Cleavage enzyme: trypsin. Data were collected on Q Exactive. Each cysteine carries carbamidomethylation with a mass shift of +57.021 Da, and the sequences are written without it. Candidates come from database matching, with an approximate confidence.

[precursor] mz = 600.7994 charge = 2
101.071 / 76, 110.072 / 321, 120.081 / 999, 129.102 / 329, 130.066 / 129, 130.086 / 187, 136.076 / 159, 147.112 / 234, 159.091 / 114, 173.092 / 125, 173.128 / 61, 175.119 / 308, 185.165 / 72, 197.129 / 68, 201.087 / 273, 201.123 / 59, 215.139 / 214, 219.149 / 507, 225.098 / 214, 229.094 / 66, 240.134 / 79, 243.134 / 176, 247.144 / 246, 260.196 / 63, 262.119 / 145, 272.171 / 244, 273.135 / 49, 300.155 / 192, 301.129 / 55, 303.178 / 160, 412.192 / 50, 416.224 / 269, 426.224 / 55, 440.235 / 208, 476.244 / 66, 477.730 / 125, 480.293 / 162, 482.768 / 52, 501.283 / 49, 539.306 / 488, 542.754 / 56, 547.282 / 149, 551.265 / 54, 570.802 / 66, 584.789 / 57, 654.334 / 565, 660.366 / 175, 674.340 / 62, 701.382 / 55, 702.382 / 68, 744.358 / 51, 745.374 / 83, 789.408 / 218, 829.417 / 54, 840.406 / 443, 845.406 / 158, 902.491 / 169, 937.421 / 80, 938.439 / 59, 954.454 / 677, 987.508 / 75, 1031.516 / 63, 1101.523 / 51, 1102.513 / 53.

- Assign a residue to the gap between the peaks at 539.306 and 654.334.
  The spacing of 115.028 matches aspartate (D), whose residue mass is 115.027.

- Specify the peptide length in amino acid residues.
  It has 9 residues.

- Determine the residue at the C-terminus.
  Arginine, i.e. R.

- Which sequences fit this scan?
  VFNWDVHQR, probability 99%

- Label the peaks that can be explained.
  101.071 Imm-Q; 110.072 Imm-H; 120.081 Imm-F; 159.091 Imm-W; 175.119 y1; 219.149 a2; 247.144 b2; 262.119 int. FN; 273.135 int. NW-CO; 301.129 int. NW; 303.178 y2; 412.192 y6-NH3(2+); 440.235 y3; 477.730 y7(2+); 539.306 y4; 542.754 y8-NH3(2+); 551.265 y8(2+); 654.334 y5; 840.406 y6; 937.421 y7-NH3; 954.454 y7; 1101.523 y8

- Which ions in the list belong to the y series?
  y1, y2, y3, y4, y5, y6, y7 and y8.

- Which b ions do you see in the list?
  b2.

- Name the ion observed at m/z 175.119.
  m/z 175.119 is y1: the last residue (R), charge 1+.